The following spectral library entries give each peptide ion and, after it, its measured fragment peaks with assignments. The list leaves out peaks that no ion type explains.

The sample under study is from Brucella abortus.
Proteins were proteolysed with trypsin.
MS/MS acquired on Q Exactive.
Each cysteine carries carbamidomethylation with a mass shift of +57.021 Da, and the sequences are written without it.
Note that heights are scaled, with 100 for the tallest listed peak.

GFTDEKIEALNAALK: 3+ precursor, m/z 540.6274
120.081|100% F immonium
129.103|48% y(1)-H2O
130.086|13% y(1)-NH3
147.113|16% y(1)
158.093|4% int(NA-CO)
177.103|100% a(2)
186.090|3% int(NA)
205.098|17% b(2)
217.083|10% int(TD)
257.125|6% int(NAA)
260.197|12% y(2)
331.234|4% y(3)
370.206|4% int(ALNA)
402.271|4% y(4)
516.317|16% y(5)
591.349|4% y(11)-H2O^2+
629.400|14% y(6)
700.443|21% y(7)
708.391|5% y(13)^2+
829.479|40% y(8)
942.570|23% y(9)
Certainty: very high

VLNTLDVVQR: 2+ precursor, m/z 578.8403
175.120|10% y(1)
185.166|68% a(2)
188.104|5% int(NT-CO)
198.089|3% int(NT-H2O)
213.161|25% b(2)
216.099|10% int(NT)
228.136|7% int(LN)
286.152|3% y(2)-NH3
303.179|3% y(2)
311.171|6% int(LNT-H2O)
327.205|5% b(3)
329.184|5% int(LNT)
402.245|12% y(3)
410.239|2% b(4)-H2O
428.252|6% b(4)
444.211|2% int(NTLD)
463.759|5% y(8)-H2O^2+
501.315|34% y(4)
616.343|53% y(5)
729.428|35% y(6)
830.475|39% y(7)
927.494|26% y(8)-NH3
944.518|100% y(8)
1040.576|2% y(9)-NH3
1057.603|8% y(9)
Certainty: very high

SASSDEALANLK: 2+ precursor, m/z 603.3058
130.087|4% y(1)-NH3
131.082|100% a(2)
159.077|67% b(2)
173.092|3% int(EA-CO)
186.087|3% int(AN)
201.086|4% int(EA)
203.067|5% int(SD)
228.098|11% b(3)-H2O
245.077|11% int(DE)
246.108|14% b(3)
260.196|14% y(2)
272.089|15% int(SSD-H2O)
290.098|10% int(SSD)
299.171|5% int(LAN)
315.131|3% b(4)-H2O
316.114|11% int(DEA)
332.108|3% int(SDE)
357.215|12% y(3)-NH3
374.242|27% y(3)
428.248|3% y(4)-NH3
429.198|3% int(DEAL)
445.278|49% y(4)
558.361|38% y(5)
629.398|45% y(6)
740.427|4% y(7)-H2O
758.445|33% y(7)
873.472|40% y(8)
960.505|39% y(9)
1029.534|4% y(10)-H2O
1047.536|54% y(10)
Certainty: very high